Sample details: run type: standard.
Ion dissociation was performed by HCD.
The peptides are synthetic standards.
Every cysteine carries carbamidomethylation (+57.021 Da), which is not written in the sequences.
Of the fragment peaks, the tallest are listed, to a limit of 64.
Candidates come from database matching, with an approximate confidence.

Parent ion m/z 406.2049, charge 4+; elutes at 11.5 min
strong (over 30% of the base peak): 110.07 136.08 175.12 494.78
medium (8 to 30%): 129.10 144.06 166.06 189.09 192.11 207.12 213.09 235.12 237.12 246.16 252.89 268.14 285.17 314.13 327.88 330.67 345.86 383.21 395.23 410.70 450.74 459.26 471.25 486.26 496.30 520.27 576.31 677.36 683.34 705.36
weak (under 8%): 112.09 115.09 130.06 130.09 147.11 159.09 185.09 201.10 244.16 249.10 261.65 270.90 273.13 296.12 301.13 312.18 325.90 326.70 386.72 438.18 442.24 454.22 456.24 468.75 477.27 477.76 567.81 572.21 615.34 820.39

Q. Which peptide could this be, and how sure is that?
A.
- QRWPHPHYHHAR (prob. 99%)

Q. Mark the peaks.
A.
- 110.07: imm H
- 112.09: imm R-NH3
- 136.08: imm Y
- 159.09: imm W
- 175.12: y(1)
- 192.11: y(3)^2+
- 207.12: int PH-CO
- 235.12: int PH
- 246.16: y(2)
- 268.14: b(6)^3+
- 273.13: int HY-CO
- 285.17: b(2)
- 301.13: int HY
- 383.21: y(3)
- 410.70: y(6)^2+
- 454.22: b(3)-NH3
- 471.25: b(3)
- 520.27: y(4)
- 683.34: y(5)
- 705.36: b(5)
- 820.39: y(6)

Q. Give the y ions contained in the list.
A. y1, y2, y3, y4, y5 and y6.

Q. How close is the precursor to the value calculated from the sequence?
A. The theoretical value, m/z 406.2054, yields a relative error of -1.1 ppm.

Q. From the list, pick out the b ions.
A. b2, b3, b5 and b6.